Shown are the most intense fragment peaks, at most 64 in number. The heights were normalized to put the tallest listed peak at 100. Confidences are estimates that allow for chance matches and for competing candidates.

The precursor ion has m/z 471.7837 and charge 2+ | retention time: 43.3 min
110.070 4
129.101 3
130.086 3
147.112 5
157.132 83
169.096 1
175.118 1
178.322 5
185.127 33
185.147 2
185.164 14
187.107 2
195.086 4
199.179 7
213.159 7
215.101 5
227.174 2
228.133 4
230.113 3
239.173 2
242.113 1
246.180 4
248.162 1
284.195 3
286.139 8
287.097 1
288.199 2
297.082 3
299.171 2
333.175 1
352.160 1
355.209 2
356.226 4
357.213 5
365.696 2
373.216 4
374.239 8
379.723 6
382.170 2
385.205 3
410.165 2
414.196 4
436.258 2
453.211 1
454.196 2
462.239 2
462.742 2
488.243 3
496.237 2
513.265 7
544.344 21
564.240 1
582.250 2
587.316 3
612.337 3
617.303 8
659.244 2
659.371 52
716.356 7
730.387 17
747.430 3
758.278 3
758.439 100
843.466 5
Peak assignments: y1 (147.112) | y2 (246.180) | y3 (374.239) | y5 (544.344) | y6 (659.371) | y7 (758.439) | y7++ (379.723) | y8++ (436.258) | b2 (185.127) | b3 (284.195) | y1-H2O (129.101) | y1-NH3 (130.086) | y3-H2O (356.226) | y3-NH3 (357.213) | a2 (157.132) | int. IV-CO (185.164) | int. VD-CO (187.107) | int. IV (213.159) | int. VD (215.101) | int. VQ (228.133) | int. VDA (286.139) | int. AVQ (299.171) | int. VDAV (385.205) | int. DAVQ (414.196)
Ranked matches: {"AIVDAVQVK": "99%"}
Modified residues: none
Calculated monoisotopic mass: 941.5546 Da
Error: -1.8 ppm
Cleavages seen: 7 of 8
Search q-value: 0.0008
From protein: BY PROTMAP: gi|647399878|emb|CDR44859.1| RHTO0S10e01948g1_1 [Rhodosporidium toruloides] (FGENESH: predicted gene_6.319, A0A0K3CJZ8)
Residues: 307-315
Organism: Rhodotorula toruloides
Observed mass: 941.553 Da
Stretches of unproven order: A5-V6

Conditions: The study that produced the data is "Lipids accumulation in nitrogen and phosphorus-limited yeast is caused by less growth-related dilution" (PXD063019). Species in the dataset: Yarrowia lipolytica and Rhodotorula toruloides. Sample details: strain: IFO0880; material: cells; method: label-free data-dependent acquisition, Orbitrap Fusion Lumos. Digestion enzyme: trypsin. The technique used to fragment the peptides was HCD.